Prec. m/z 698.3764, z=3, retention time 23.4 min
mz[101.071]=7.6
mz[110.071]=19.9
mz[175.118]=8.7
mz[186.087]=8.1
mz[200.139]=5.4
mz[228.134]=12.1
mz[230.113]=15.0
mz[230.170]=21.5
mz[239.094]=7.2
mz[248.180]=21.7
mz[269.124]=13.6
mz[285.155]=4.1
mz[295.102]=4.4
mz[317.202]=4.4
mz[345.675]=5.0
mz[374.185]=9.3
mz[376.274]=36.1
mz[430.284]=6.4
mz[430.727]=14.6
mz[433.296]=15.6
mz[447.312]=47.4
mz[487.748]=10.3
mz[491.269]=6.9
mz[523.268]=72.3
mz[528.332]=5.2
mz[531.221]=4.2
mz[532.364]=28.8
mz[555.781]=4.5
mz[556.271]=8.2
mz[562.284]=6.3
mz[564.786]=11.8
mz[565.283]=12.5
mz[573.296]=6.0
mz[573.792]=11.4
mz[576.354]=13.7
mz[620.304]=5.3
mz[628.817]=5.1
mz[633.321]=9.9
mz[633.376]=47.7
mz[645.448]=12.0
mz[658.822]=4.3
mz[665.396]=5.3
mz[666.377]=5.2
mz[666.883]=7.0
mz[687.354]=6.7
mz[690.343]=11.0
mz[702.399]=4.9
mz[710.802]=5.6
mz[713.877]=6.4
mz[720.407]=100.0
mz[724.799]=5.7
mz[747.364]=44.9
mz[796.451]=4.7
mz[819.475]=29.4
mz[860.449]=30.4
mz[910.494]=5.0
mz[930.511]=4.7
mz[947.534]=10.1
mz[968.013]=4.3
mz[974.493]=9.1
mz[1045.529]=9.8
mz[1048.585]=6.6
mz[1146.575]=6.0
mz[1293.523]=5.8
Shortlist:
#1 [TMT6plex]-M[Oxidation]ANAGGLNATQVSGEAK[TMT6plex] [0.99]
Precursor error: +4.1 ppm | Share of listed intensity explained: 57% | Bonds covered: 14 of 16 | Precursor neutral mass: 2092.107 Da | Order taken from the database: M1-N3
Ion assignments: 101.071 = imm Q, 186.087 = int AN, 200.139 = int LN-CO, 228.134 = int LN, 230.113 = int TQ, 230.170 = whole tag, 285.155 = int GLN, 376.274 = y1, 430.284 = y2-NH3, 447.312 = y2, 562.284 = b3, 576.354 = y3, 633.321 = b4, 633.376 = y4, 690.343 = b5, 720.407 = y5, 747.364 = b6, 796.451 = b7-CH4SO, 819.475 = y6, 860.449 = b7, 910.494 = b8-CH4SO, 930.511 = y7-NH3, 947.534 = y7, 974.493 = b8, 1045.529 = b9, 1048.585 = y8, 1146.575 = b10

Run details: Source organism: Oceanidesulfovibrio marinus. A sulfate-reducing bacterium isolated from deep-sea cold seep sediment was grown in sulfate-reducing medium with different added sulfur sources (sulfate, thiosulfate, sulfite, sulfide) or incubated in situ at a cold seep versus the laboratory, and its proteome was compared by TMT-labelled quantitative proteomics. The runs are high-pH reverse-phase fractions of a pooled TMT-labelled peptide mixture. Recorded for this sample: run type: fraction series; strain: CS1; material: cells. The digest was prepared with trypsin. MS instrument: Q Exactive Plus | fragmentation: HCD.